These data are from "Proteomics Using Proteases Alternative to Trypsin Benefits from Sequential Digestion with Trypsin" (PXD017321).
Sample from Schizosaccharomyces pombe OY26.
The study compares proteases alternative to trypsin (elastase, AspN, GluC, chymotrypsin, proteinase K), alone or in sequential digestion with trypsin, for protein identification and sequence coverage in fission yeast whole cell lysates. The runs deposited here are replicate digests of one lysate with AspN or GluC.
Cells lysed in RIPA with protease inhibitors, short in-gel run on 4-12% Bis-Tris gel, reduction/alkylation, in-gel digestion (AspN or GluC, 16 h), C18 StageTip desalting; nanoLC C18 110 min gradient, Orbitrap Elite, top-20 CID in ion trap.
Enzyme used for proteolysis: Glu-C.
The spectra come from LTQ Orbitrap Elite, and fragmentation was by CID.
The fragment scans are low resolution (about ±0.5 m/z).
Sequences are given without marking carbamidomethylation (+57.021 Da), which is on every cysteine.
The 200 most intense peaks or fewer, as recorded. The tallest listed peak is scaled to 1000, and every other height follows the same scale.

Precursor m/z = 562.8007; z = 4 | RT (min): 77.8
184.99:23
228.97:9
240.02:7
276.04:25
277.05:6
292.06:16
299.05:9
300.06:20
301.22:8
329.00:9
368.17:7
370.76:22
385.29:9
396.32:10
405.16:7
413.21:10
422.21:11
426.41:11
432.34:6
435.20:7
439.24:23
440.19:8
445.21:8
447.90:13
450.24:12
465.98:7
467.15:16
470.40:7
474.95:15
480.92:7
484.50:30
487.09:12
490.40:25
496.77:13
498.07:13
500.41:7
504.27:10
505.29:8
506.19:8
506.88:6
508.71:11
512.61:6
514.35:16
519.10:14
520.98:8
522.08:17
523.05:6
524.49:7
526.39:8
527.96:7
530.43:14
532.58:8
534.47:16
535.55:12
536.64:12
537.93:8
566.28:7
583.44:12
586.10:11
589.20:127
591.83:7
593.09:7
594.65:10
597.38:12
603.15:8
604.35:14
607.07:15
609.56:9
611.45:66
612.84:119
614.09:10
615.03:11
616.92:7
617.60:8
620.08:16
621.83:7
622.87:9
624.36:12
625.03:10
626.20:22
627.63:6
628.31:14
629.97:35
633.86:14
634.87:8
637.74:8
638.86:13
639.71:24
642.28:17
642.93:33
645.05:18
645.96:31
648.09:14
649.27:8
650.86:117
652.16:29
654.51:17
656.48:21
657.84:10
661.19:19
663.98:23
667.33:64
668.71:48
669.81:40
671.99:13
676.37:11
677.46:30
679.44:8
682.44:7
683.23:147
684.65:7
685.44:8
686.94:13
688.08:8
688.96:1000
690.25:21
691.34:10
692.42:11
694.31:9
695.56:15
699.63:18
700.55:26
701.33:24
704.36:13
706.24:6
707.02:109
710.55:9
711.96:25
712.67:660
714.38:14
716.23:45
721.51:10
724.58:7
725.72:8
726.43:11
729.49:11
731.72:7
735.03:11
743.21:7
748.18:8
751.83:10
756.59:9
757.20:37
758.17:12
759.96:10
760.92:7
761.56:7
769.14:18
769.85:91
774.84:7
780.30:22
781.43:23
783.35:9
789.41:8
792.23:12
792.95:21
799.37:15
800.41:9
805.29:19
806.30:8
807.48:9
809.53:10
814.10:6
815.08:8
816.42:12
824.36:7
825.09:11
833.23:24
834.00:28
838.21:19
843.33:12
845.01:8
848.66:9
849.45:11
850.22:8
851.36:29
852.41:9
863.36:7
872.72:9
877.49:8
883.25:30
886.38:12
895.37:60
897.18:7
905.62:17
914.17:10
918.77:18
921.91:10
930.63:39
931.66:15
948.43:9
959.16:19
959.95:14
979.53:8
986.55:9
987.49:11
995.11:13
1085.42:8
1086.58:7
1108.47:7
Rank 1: LANNAVKSNDIEKAIDLYKE
Assignment confidence: secure
Close rivals: none
Modified residues: none; Calculated monoisotopic mass: 2247.1747 Da; Intensity explained: 49%; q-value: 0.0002
Ions assigned: 688.96 y18 3+; 712.67 y19 3+; 589.20 y15 3+; 612.84 y16 3+; 650.86 y17 3+; 769.85 y13 2+; 611.45 y10 2+; 667.33 y5; 895.37 b9-NH3; 883.25 y15 2+; 851.36 y7; 276.04 y2; 439.24 y3; 184.99 b2; 781.43 b8-NH3; 852.41 y7 iso1; 440.19 y3 iso1